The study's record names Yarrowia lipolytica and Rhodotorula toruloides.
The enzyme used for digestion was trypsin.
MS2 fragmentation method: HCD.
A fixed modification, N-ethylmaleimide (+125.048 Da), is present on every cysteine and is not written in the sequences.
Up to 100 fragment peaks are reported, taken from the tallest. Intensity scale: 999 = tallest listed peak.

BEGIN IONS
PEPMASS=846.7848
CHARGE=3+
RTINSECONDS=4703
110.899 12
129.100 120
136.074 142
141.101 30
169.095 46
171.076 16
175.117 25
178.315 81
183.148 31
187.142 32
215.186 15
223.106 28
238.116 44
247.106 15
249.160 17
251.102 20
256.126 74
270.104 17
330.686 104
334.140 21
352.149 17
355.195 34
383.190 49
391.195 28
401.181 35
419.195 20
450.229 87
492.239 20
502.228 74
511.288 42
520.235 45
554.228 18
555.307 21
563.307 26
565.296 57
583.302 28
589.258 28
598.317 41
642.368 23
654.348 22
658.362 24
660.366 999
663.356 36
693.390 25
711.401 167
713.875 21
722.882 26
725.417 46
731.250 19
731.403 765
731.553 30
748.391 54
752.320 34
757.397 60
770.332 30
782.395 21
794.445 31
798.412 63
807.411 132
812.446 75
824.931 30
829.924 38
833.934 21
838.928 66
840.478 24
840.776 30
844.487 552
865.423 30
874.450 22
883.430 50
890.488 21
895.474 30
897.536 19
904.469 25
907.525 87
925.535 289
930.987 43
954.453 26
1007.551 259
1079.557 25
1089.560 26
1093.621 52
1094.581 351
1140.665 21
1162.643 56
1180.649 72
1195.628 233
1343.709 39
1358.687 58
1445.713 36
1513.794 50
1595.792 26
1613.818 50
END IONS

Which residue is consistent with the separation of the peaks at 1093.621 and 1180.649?
Taking the difference yields 87.028, in agreement with serine (S), residue mass 87.032.

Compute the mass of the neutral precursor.
Taking the proton mass 1.00728 off the m/z and then multiplying by 3 gives 2537.333 Da.

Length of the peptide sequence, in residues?
24 residues.

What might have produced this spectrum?
TLKPDGISIPASYTSYLAPISTSR
Estimated probability: 0.99
Next best: -

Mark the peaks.
175.117 [y1 +R], 450.229 [y4 +STS], 563.307 [y5 +I], 660.366 [y6 +P], 330.686 [y6 2+], 731.403 [y7 +A], 844.487 [y8 +L], 1007.551 [y9 +Y], 1094.581 [y10 +S], 1195.628 [y11 +T], 598.317 [y11 2+], 1358.687 [y12 +Y], 1445.713 [y13 +S], 1613.818 [y15 +PA], 807.411 [y15 2+], 555.307 [b5], 725.417 [b7 +GI], 812.446 [b8 +S], 925.535 [b9 +I], 1093.621 [b11 +PA], 1180.649 [b12 +S], 1343.709 [b13 +Y], 722.882 [b14 2+ +T], 904.469 [b17 2+ +SYL], 1595.792 [y15-H2O], 798.412 [y15-H2O 2+], 1089.560 [y21-H2O 2+], 794.445 [b8-H2O], 907.525 [b9-H2O], 1162.643 [b12-H2O], 663.356 [b13-H2O 2+], 713.875 [b14-H2O 2+], 1513.794 [b15-H2O], 757.397 [b15-H2O 2+], 838.928 [b16-H2O 2+], 895.474 [b17-H2O 2+], 930.987 [b18-H2O 2+], 1079.557 [b21-H2O 2+], 187.142 [a2], 897.536 [a9], 840.776 [p-H2O 3+], 141.101 [internal PA-CO], 169.095 [internal PA], 223.106 [internal SY-CO], 238.116 [internal PAS-H2O], 251.102 [internal SY], 256.126 [internal PAS], 334.140 [internal SYT-H2O], 352.149 [internal SYT], 383.190 [internal PDGI], 520.235 [internal PASYT], 583.302 [internal PDGISI], 136.074 [Y immonium]

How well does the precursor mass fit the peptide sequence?
Theoretical m/z 846.7865; mass error -2.0 ppm.